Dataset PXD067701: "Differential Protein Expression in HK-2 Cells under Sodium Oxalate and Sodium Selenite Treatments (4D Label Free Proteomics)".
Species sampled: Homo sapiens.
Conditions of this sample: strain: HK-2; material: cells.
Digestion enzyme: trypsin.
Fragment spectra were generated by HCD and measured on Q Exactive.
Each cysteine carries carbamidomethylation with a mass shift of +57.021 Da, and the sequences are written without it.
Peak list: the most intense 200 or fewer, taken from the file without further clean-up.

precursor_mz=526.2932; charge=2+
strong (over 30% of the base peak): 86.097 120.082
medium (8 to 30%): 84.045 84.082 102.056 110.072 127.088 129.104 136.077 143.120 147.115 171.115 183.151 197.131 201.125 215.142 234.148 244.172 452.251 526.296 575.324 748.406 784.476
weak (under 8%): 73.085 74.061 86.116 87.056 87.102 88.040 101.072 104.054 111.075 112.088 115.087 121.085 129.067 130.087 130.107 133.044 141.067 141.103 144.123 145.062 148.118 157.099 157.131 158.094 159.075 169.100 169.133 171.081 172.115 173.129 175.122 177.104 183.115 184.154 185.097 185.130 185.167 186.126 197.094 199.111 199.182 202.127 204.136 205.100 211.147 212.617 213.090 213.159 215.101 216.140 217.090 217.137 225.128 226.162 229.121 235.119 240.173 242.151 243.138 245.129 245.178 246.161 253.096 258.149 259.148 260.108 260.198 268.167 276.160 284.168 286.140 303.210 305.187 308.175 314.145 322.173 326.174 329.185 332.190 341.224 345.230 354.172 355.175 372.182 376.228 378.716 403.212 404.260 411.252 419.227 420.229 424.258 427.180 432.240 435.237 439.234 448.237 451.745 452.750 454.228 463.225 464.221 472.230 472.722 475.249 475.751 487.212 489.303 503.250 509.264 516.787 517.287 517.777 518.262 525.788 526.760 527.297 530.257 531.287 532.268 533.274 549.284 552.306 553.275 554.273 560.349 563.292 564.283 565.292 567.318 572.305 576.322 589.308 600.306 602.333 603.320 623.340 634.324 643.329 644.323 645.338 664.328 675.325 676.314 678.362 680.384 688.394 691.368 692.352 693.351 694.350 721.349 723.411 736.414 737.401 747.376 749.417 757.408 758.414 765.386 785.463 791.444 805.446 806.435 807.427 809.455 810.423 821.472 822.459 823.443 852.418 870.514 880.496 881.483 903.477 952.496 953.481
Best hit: VGFGMAIAASK (confidence 95%)
Bonds covered: 10 of 10; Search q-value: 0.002; Species: Homo sapiens; Measured neutral mass: 1050.572 Da; Specificity: one end was not made by the enzyme; Residues whose order the peaks leave open: none
Labelled peaks:
mz,ion
84.082,Imm-K-NH3
86.097,Imm-L/I
87.102,Imm-L/I isotope
104.054,Imm-M
120.082,Imm-F
121.085,Imm-F isotope
129.104,a2+
130.087,y1-NH3+
130.107,a2+ isotope
147.115,y1+
148.118,y1+ isotope
157.099,b2+
216.140,y2-H2O+
234.148,y2+
260.108,int. GMA
305.187,y3+
376.228,y4+
439.234,y9-H2O++
448.237,y9++
489.303,y5+
517.287,parent-H2O++
517.777,parent-NH3++
560.349,y6+
691.368,y7+
748.406,y8+
952.496,y10+